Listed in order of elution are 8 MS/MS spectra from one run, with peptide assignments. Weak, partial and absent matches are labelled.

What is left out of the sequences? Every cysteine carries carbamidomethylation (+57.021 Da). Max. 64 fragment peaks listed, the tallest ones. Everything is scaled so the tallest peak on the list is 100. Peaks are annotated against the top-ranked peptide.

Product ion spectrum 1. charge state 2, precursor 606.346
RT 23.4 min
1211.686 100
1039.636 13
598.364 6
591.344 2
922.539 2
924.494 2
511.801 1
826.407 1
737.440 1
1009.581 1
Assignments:
* 1211.686 = precursor
* 1039.636 = y9
* 598.364 = y5
* 924.494 = b9
* 511.801 = y9-NH3++
* 737.440 = y6-NH3
Likeliest peptide: GDVSVRPNVIR
Est. probability: 90%

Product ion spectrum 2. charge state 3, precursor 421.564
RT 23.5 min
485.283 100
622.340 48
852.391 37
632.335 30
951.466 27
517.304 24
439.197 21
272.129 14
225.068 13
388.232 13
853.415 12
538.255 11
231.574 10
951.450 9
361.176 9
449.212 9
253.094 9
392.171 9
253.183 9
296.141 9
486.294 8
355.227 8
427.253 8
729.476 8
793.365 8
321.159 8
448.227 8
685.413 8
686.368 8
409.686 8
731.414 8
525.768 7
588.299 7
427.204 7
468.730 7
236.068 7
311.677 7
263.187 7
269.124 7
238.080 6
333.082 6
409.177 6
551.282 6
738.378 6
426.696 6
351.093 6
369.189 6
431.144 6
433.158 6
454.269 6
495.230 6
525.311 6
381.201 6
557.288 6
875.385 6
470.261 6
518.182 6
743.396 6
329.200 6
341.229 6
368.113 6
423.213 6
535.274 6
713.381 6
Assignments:
* 485.283 = y4
* 622.340 = y5
* 852.391 = y7
* 951.466 = y8
* 388.232 = y3
* 449.212 = internal DHPV
* 427.253 = internal LVVD
* 448.227 = internal HPVN
* 525.768 = y9++
* 311.677 = y5++
* 426.696 = y7++
* 369.189 = y6++
Likeliest peptide: VLVVDDHPVNR
Est. probability: 99%

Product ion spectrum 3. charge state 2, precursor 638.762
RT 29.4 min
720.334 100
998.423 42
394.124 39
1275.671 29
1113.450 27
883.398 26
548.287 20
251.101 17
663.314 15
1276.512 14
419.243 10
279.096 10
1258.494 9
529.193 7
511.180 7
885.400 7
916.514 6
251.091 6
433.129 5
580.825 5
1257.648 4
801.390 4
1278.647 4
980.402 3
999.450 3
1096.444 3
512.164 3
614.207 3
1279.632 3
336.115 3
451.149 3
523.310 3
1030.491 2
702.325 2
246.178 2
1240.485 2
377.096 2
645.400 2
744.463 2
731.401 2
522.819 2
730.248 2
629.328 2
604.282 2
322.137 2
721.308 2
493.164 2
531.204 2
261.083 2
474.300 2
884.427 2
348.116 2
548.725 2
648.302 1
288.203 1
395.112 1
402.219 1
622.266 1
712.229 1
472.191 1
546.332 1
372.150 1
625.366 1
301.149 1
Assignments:
* 720.334 = y6
* 998.423 = y8
* 394.124 = b3
* 1113.450 = y9
* 883.398 = y7
* 548.287 = y4
* 251.101 = a2
* 663.314 = y5
* 1276.512 = precursor
* 419.243 = y3
* 279.096 = b2
* 614.207 = b5
* 702.325 = y6-H2O
* 261.083 = b2-H2O
* 288.203 = y2
* 402.219 = y3-NH3
Likeliest peptide: YDDYGDEMLR
Est. probability: 99%

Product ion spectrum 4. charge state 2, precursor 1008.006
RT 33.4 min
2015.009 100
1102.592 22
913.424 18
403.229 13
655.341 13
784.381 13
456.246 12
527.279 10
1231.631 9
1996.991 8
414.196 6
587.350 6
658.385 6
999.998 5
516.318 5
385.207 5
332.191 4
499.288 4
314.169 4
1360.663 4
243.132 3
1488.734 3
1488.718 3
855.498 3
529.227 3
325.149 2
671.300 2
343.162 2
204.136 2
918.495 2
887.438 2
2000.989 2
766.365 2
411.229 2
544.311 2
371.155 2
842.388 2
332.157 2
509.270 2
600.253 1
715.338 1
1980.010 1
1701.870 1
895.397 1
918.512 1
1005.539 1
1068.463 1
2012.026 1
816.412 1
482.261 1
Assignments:
* 2015.009 = precursor
* 1102.592 = y11
* 913.424 = b9
* 403.229 = y4
* 655.341 = b7
* 784.381 = b8
* 456.246 = b5
* 527.279 = b6
* 1231.631 = y12
* 587.350 = y6
* 658.385 = y7
* 516.318 = y5
* 385.207 = b4
* 332.191 = y3
* 499.288 = y5-NH3
* 314.169 = b3
* 1360.663 = y13
* 243.132 = b2
* 1488.734 = y14
* 343.162 = internal EAAA
* 204.136 = y2
* 766.365 = b8-H2O
* 509.270 = b6-H2O
* 1701.870 = y17
* 918.512 = y9
* 1005.539 = y10
Likeliest peptide: LEAAAAQEEPSPYAAIAQGK
Est. probability: 99%

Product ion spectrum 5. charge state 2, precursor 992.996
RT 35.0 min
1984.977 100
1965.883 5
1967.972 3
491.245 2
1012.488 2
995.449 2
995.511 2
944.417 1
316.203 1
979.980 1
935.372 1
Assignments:
* 1984.977 = precursor
* 491.245 = y5
Likeliest peptide: KPELGEEVANAINEEAGSK
Est. probability: 60%

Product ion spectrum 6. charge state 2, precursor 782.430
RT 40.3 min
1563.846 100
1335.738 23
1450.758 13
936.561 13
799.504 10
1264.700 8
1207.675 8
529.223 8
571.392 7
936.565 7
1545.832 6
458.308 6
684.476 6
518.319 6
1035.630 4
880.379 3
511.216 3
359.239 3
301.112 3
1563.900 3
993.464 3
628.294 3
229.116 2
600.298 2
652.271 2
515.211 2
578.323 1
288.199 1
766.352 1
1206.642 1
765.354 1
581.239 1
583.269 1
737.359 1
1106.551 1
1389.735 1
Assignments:
* 1563.846 = precursor
* 1335.738 = y13
* 1450.758 = y14
* 936.561 = y8
* 799.504 = y7
* 1264.700 = y12
* 1207.675 = y11
* 529.223 = b6
* 571.392 = y5
* 458.308 = y4
* 684.476 = y6
* 518.319 = y9++
* 1035.630 = y9
* 880.379 = b9
* 511.216 = b6-H2O
* 359.239 = y3
* 301.112 = internal DAGG
* 993.464 = b10
* 628.294 = b7
* 229.116 = b2
* 600.298 = a7
* 288.199 = y2
* 765.354 = b8
* 737.359 = a8
* 1106.551 = b11
* 1389.735 = b14
Likeliest peptide: LDAGGDVHDLLVAIR
Est. probability: 99%

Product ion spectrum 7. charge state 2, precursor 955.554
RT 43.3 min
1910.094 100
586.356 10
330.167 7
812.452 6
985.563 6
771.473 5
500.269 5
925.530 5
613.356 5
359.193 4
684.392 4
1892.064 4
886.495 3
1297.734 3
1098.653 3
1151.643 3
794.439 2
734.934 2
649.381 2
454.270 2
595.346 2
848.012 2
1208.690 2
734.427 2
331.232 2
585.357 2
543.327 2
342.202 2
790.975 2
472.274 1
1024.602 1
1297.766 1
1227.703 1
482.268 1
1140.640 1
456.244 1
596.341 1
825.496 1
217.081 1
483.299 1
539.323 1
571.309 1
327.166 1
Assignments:
* 1910.094 = precursor
* 586.356 = y6
* 330.167 = b3
* 812.452 = b8
* 985.563 = y10
* 771.473 = y8
* 500.269 = b5
* 925.530 = b9
* 613.356 = b6
* 684.392 = b7
* 886.495 = y9
* 1297.734 = y13
* 1098.653 = y11
* 794.439 = b8-H2O
* 734.934 = y15++ isotope
* 649.381 = y13++
* 595.346 = b6-H2O
* 1208.690 = y12-H2O
* 734.427 = y15++
* 331.232 = y3
* 585.357 = a6
* 342.202 = internal DLL
* 790.975 = y16++
* 472.274 = y5-NH3
* 1024.602 = b10
* 482.268 = b5-H2O
* 456.244 = internal QLVD
* 217.081 = b2
* 327.166 = internal PSAA
Likeliest peptide: TDLLGLAQLVDGKPSAAIK
Est. probability: 99%

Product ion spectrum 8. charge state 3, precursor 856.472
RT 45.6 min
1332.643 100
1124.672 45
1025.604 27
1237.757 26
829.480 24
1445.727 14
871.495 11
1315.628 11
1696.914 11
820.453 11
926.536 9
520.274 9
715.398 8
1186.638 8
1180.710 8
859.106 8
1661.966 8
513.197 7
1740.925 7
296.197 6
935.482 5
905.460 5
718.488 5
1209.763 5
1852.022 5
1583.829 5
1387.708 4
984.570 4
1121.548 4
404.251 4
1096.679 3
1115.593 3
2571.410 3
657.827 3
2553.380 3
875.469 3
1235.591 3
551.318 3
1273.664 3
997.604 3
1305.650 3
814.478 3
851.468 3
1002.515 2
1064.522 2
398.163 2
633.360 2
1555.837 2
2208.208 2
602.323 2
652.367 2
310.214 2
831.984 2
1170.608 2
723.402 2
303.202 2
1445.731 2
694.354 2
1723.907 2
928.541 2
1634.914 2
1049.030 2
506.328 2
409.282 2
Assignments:
* 871.495 = y9
* 1696.914 = b17
* 715.398 = y7
* 1186.638 = b11
* 1180.710 = y12
* 905.460 = b8
* 1583.829 = b16
* 1387.708 = b14
* 984.570 = y10
* 1115.593 = b10
* 1273.664 = b12
* 814.478 = y8
* 1002.515 = b9
* 1555.837 = a16
* 2208.208 = b22
* 602.323 = y6
* 831.984 = y18++
* 694.354 = b14++
Likeliest peptide: NARPHDLTPLASGGPVLGVLEIAGGR
Est. probability: 90%
Further peaks fit a co-eluting peptide: KYDLPVLPVVLPNGEDPATFTVGK, charge 3, m/z 857.13; its peaks: y3 303.202, y4 404.251, b4 520.274, y5 551.318, y6 652.367, y7 723.402, y8 820.453, b7 829.480, b8 926.536, y9 935.482, b9 1025.604, y10 1064.522, y11 1121.548, b10 1124.672, y12 1235.591, b11 1237.757, y13 1332.643, y14 1445.727, b15 1634.914, y17 1740.925

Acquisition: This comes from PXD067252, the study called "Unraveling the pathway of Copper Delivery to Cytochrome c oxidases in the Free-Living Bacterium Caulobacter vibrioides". organism=Caulobacter vibrioides NA1000. The sample was digested using trypsin. Instrument: timsTOF Pro.